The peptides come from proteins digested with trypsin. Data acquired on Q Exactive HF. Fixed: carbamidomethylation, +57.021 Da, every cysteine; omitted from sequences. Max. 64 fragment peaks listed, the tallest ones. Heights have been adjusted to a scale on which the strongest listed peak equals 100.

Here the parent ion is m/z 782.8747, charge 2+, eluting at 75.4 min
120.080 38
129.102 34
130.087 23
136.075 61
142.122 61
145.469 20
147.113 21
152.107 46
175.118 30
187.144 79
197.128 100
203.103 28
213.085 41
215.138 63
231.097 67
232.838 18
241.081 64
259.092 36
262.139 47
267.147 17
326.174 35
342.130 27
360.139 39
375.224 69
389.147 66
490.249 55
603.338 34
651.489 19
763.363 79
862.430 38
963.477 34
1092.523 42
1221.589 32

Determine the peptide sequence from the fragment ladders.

The precursor, m/z 782.8747 with charge state 2+, has neutral mass 1563.735 Da.

Reading from the C-terminal end, the y series starts at water plus a proton (19.018):
y1 147.113: +128.095 = K
y2 262.139: +115.026 = D
y3 375.224: +113.085 = L/I
y4 490.249: +115.025 = D
y5 603.338: +113.089 = L/I
y6 763.363: +160.025 = C(+57.02)
y7 862.430: +99.067 = V
y8 963.477: +101.047 = T
y9 1092.523: +129.046 = E
Remainder from the last y ion to MH+: 472.22 = unidentified residues

Partial sequence: {472.22}ETVCLDLDK. Any L could be I.

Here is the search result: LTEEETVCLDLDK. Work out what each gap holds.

472.22: LTEE, 472.217 by calculation
Total: 1563.734 Da calculated, 1563.735 Da from the precursor.

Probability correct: 0.99
Identified fragments:
y1-H2O 129.102
y1-NH3 130.087
y1 147.113
a2 187.144
b2-H2O 197.128
int. TE-CO 203.103
int. TE-H2O 213.085
b2 215.138
int. TE 231.097
int. EE-H2O 241.081
int. EE 259.092
y2 262.139
b3-H2O 326.174
int. TEE-H2O 342.130
int. TEE 360.139
y3 375.224
int. CLD 389.147
y4 490.249
y5 603.338
y6 763.363
y7 862.430
y8 963.477
y9 1092.523